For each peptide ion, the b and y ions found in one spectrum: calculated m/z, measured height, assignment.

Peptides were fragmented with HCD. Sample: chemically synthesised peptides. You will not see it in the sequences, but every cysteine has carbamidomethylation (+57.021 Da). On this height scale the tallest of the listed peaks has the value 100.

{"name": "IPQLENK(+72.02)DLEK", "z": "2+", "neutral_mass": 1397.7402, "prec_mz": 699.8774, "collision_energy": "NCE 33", "peak_mz": [147.113, 211.144, 276.155, 339.203, 389.239, 452.287, 505.761, 562.303, 1010.515, 1060.552, 1123.599, 1252.642], "intensity": [38, 2, 26, 68, 18, 5, 1, 3, 16, 100, 5, 3], "annotation": ["y1", "b2", "y2", "b3", "y3", "b4", "b8 2+", "b9 2+", "b8", "y8", "b9", "b10"]}

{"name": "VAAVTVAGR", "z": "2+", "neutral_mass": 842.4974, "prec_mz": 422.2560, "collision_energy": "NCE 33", "peak_mz": [171.113, 175.119, 232.140, 242.150, 252.150, 303.178, 337.203, 341.218, 402.246, 503.294, 673.399, 744.436], "intensity": [38, 24, 2, 5, 1, 1, 8, 1, 1, 14, 100, 61], "annotation": ["b2", "y1", "y2", "b3", "y5 2+", "y3", "y7 2+", "b4", "y4", "y5", "y7", "y8"]}

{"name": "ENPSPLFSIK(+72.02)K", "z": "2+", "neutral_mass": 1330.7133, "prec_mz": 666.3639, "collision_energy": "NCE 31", "peak_mz": [147.113, 244.093, 341.146, 347.229, 428.178, 452.779, 460.313, 496.295, 544.821, 547.345, 601.843, 694.413, 807.497, 872.415, 904.550, 985.499, 991.582, 1088.635, 1185.615], "intensity": [38, 91, 6, 33, 28, 64, 12, 17, 48, 42, 4, 65, 13, 3, 100, 3, 10, 48, 1], "annotation": ["y1", "b2", "b3", "y2", "b4", "y7 2+", "y3", "y8 2+", "y9 2+", "y4", "y10 2+", "y5", "y6", "b8", "y7", "b9", "y8", "y9", "b10"]}

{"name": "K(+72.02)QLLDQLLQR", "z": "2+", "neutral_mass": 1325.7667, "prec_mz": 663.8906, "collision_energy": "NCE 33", "peak_mz": [175.119, 303.178, 416.262, 772.431, 885.515, 998.599], "intensity": [39, 9, 10, 78, 100, 10], "annotation": ["y1", "y2", "y3", "y6", "y7", "y8"]}

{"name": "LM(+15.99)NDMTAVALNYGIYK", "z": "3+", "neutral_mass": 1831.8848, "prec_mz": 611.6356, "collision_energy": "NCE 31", "peak_mz": [147.113, 261.127, 310.176, 423.260, 435.740, 471.258, 480.282, 490.197, 520.792, 621.237, 643.345, 722.285, 757.388, 793.322, 870.472, 941.509, 963.427, 1040.578, 1076.511], "intensity": [47, 12, 56, 14, 2, 3, 48, 39, 1, 10, 44, 22, 98, 62, 66, 100, 7, 23, 1], "annotation": ["y1", "b2", "y2", "y3", "y7 2+", "y8 2+", "y4", "b4", "y9 2+", "b5", "y5", "b6", "y6", "b7", "y7", "y8", "b9", "y9", "b10"]}

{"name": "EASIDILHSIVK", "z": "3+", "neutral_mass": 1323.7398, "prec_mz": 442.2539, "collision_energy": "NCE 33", "peak_mz": [147.113, 201.087, 246.181, 292.182, 348.724, 359.265, 405.266, 446.297, 462.779, 519.321, 562.837, 583.356, 696.440, 809.524, 924.551], "intensity": [66, 12, 30, 27, 47, 12, 19, 70, 64, 9, 8, 88, 100, 20, 56], "annotation": ["y1", "b2", "y2", "y5 2+", "y6 2+", "y3", "y7 2+", "y4", "y8 2+", "y9 2+", "y10 2+", "y5", "y6", "y7", "y8"]}

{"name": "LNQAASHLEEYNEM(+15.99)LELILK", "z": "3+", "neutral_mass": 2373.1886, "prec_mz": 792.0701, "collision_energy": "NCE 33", "peak_mz": [147.113, 228.134, 260.197, 356.193, 373.281, 427.230, 486.365, 770.384, 938.972, 964.485], "intensity": [100, 66, 94, 38, 53, 25, 47, 26, 19, 42], "annotation": ["y1", "b2", "y2", "b3", "y3", "b4", "y4", "y12 2+", "y15 2+", "b9"]}

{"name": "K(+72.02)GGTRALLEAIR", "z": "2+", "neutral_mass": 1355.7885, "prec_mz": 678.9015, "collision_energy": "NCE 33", "peak_mz": [175.119, 258.145, 288.203, 315.166, 359.240, 416.214, 488.283, 714.451], "intensity": [100, 77, 77, 20, 28, 44, 24, 31], "annotation": ["y1", "b2", "y2", "b3", "y3", "b4", "y4", "y6"]}

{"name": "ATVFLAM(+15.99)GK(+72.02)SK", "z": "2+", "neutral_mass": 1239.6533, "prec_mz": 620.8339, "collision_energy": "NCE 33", "peak_mz": [147.113, 173.092, 234.145, 272.160, 411.723, 419.229, 434.261, 491.282, 638.318, 709.355, 822.439, 969.507, 1068.576], "intensity": [42, 24, 19, 22, 7, 7, 12, 34, 37, 100, 63, 59, 17], "annotation": ["y1", "b2", "y2", "b3", "y7 2+", "b4", "y3", "y4", "y5", "y6", "y7", "y8", "y9"]}

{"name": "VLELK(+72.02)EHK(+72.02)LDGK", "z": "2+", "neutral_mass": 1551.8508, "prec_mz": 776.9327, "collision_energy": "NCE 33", "peak_mz": [147.113, 204.134, 213.160, 319.161, 342.202, 385.214, 432.245, 455.286, 549.793, 561.314, 606.335, 632.361, 655.403, 670.856, 703.880, 727.398, 769.420, 784.445, 898.463, 921.504, 1098.579, 1121.620, 1211.663, 1234.704, 1340.706, 1349.731, 1406.753, 1453.790], "intensity": [24, 96, 100, 46, 72, 2, 27, 9, 20, 2, 51, 43, 4, 51, 2, 61, 69, 6, 81, 17, 93, 31, 69, 21, 84, 48, 7, 6], "annotation": ["y1", "y2", "b2", "y3", "b3", "y6 2+", "y4", "b4", "y8 2+", "b8 2+", "y9 2+", "y5", "b5", "y10 2+", "b11 2+", "y11 2+", "y6", "b6", "y7", "b7", "y8", "b8", "y9", "b9", "y10", "b10", "b11", "y11"]}

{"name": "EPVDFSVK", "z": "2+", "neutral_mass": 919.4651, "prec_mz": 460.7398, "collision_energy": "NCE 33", "peak_mz": [147.113, 227.103, 246.181, 333.213, 396.219, 480.282, 595.309, 694.377, 791.430], "intensity": [49, 1, 24, 46, 12, 59, 100, 53, 2], "annotation": ["y1", "b2", "y2", "y3", "y7 2+", "y4", "y5", "y6", "y7"]}

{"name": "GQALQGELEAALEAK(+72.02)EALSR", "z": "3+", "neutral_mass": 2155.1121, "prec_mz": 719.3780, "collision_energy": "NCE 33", "peak_mz": [175.119, 186.087, 257.124, 262.151, 370.208, 375.235, 388.219, 423.738, 446.272, 575.315, 775.431, 846.468, 926.458, 975.511, 997.495, 1068.532, 1088.595, 1159.632, 1230.669], "intensity": [29, 47, 46, 51, 20, 27, 15, 10, 55, 89, 49, 95, 11, 100, 17, 24, 33, 20, 18], "annotation": ["y1", "b2", "b3", "y2", "b4", "y3", "y6 2+", "y7 2+", "y4", "y5", "y6", "y7", "b9", "y8", "b10", "b11", "y9", "y10", "y11"]}

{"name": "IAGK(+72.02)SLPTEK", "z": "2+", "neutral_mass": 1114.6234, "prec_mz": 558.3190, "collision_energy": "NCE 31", "peak_mz": [147.113, 185.128, 242.150, 276.155, 377.203, 437.748, 442.266, 466.258, 474.256, 485.266, 501.777, 529.298, 587.340, 642.382, 674.372, 874.488, 931.509, 1002.547], "intensity": [48, 57, 19, 12, 2, 9, 13, 16, 100, 3, 2, 9, 15, 6, 49, 16, 77, 41], "annotation": ["y1", "b2", "b3", "y2", "y3", "y7 2+", "b4", "y8 2+", "y4", "b9 2+", "y9 2+", "b5", "y5", "b6", "y6", "y7", "y8", "y9"]}

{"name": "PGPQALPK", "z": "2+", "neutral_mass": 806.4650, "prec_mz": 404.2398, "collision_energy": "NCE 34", "peak_mz": [147.113, 155.081, 244.166, 252.134, 327.203, 357.250, 380.193, 428.287, 451.230, 556.345, 564.314, 653.398, 710.420], "intensity": [31, 31, 100, 3, 18, 11, 25, 10, 58, 11, 23, 17, 36], "annotation": ["y1", "b2", "y2", "b3", "y6 2+", "y3", "b4", "y4", "b5", "y5", "b6", "y6", "y7"]}